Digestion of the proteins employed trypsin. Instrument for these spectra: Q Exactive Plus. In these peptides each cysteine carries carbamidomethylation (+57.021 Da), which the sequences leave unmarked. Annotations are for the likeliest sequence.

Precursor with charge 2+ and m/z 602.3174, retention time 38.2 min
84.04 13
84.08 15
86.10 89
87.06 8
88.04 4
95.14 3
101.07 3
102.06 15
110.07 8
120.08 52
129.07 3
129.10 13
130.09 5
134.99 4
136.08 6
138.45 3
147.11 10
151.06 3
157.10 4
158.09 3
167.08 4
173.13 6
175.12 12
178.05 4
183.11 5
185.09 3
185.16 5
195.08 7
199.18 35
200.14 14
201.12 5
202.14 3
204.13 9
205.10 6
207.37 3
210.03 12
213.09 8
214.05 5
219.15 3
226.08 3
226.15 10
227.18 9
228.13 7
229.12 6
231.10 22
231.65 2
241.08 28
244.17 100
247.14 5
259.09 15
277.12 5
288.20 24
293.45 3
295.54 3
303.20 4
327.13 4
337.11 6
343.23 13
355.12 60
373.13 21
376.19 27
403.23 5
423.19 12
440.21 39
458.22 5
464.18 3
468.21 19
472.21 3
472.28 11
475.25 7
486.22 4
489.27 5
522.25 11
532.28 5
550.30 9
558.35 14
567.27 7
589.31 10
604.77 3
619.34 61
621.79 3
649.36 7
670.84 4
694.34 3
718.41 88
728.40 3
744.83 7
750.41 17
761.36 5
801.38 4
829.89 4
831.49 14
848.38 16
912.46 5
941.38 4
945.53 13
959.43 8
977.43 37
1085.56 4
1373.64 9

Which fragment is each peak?
- 147.11: y1+ +K
- 244.17: y2+ +P
- 343.23: y3+ +V
- 472.28: y4+ +E
- 619.34: y5+ +F
- 718.41: y6+ +V
- 831.49: y7+ +I
- 945.53: y8+ +N
- 259.09: b2+ +EE
- 373.13: b3+ +N
- 486.22: b4+ +I
- 129.10: y1-H2O+
- 130.09: y1-NH3+
- 226.15: y2-H2O+
- 241.08: b2-H2O+
- 355.12: b3-H2O+
- 468.21: b4-H2O+
- 567.27: b5-H2O+
- 102.06: a1+
- 231.10: a2+
- 458.22: a4+
- 200.14: int. NI-CO
- 201.12: int. EV-CO
- 219.15: int. VF-CO
- 228.13: int. NI
- 229.12: int. EV
- 247.14: int. VF
- 277.12: int. FE
- 376.19: int. VFE
- 475.25: int. VFEV
- 489.27: int. IVFE
- 84.04: imm E-H2O
- 84.08: imm K-NH3
- 86.10: imm L/I
- 87.06: imm N
- 120.08: imm F

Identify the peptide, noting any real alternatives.
EENIVFEVPK [99%]

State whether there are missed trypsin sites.
The peptide contains none.

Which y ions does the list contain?
y1, y2, y3, y4, y5, y6, y7 and y8.

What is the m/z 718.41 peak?
The ion y6+ gives the peak at m/z 718.41; it corresponds to the last 6 residues (VFEVPK), charge 1+.